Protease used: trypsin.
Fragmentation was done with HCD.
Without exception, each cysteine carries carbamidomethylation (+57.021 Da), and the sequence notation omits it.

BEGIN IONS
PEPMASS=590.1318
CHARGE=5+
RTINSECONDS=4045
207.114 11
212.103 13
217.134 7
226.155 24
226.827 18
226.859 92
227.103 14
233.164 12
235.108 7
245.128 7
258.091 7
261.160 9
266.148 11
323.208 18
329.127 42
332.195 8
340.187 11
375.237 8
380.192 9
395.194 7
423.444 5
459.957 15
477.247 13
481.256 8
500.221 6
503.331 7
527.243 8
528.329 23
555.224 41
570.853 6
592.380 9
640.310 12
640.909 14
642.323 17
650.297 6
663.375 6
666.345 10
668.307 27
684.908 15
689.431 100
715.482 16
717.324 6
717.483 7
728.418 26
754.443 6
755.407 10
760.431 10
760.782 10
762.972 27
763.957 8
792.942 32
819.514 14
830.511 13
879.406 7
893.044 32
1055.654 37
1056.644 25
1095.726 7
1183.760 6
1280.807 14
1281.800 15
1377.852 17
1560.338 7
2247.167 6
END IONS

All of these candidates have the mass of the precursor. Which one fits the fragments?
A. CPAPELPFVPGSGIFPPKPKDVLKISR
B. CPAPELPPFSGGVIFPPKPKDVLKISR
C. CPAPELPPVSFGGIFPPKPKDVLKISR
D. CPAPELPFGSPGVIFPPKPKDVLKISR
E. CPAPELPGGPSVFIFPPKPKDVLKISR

CPAPELPGGPSVFIFPPKPKDVLKISR, choice E. b and y ions matched to peaks: 19 for A, 19 for B, 19 for C, 19 for D and 21 for E.

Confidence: confident, 99%
Peak annotations:
375.24 y3
503.33 y4
715.48 y6
830.51 y7
1055.65 y9
528.33 y9++
1183.76 y10
592.38 y10++
1280.81 y11
640.91 y11++
1377.85 y12
689.43 y12++
459.96 y12+++
762.97 y13++
819.51 y14++
893.04 y15++
258.09 b2
329.13 b3
555.22 b5
668.31 b6
879.41 b9
245.13 y2-NH3
754.44 y13-NH3++
650.30 b6-H2O
640.31 a6
212.10 PGG internal
226.16 PK internal
227.10 PE internal
233.16 FI-CO internal
261.16 FI internal
266.15 PAP internal
323.21 PPK internal
340.19 PEL internal
395.19 PAPE internal
1281.80 y11 isotope